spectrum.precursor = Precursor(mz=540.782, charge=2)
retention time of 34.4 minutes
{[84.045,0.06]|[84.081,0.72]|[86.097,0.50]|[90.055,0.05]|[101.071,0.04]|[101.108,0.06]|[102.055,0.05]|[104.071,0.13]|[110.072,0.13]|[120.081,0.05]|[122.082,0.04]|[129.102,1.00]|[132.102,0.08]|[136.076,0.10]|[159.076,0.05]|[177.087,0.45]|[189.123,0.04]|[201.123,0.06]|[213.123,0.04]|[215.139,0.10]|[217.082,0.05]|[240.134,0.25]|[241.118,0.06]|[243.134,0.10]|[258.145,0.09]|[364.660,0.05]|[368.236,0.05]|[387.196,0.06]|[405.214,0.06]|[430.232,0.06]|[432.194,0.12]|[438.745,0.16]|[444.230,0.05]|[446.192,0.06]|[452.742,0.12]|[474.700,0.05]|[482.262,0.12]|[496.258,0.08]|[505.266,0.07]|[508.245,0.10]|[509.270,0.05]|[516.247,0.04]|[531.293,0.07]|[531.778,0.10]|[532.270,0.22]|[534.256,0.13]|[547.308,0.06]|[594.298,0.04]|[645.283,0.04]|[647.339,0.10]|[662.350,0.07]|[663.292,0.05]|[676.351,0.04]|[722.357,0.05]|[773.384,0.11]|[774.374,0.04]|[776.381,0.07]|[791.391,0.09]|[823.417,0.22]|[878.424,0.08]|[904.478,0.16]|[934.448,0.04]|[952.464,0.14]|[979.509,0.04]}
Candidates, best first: {"KEFEKEISA": "99%"}
Modified residues: none
Molecular formula: C48H77N11O17
Calculated mass: 1079.5499 Da
Protein: Centromere-associated protein E (CENPE, Q02224)
Neutral mass: 1079.549 Da
Identified fragments:
84.081,immonium K-17
86.097,immonium L/I
177.087,y2
240.134,b2-18
532.270,prec-17^2+
823.417,y7
904.478,b7
952.464,y8
534.256,b4
452.742,b7^2+
773.384,b6-18
531.778,prec-18^2+
243.134,EI internal
215.139,EI-28 internal
791.391,b6
258.145,b2
496.258,b8^2+
662.350,b5
101.108,a1
547.308,y5
201.123,IS internal
84.045,immonium E-18
241.118,b2-17
405.214,b3
102.055,immonium E
159.076,y2-18
444.230,b7-17^2+
120.081,immonium F
90.055,y1
516.247,b4-18
934.448,y8-18
774.374,b6-17
676.351,y6

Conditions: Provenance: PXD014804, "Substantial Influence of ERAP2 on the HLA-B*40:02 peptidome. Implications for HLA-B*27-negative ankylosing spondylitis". The origin of the sample is Homo sapiens. Conditions of this sample: strain: HMy2.C1R transfected with HLA-B*40:02; material: B lymphoblastoid cells; extract: HLA class I-bound peptides (W6/32 immunoaffinity, acid elution). Digestion: none; peptides measured without protease treatment. Instrument: Q Exactive (fragmentation by HCD).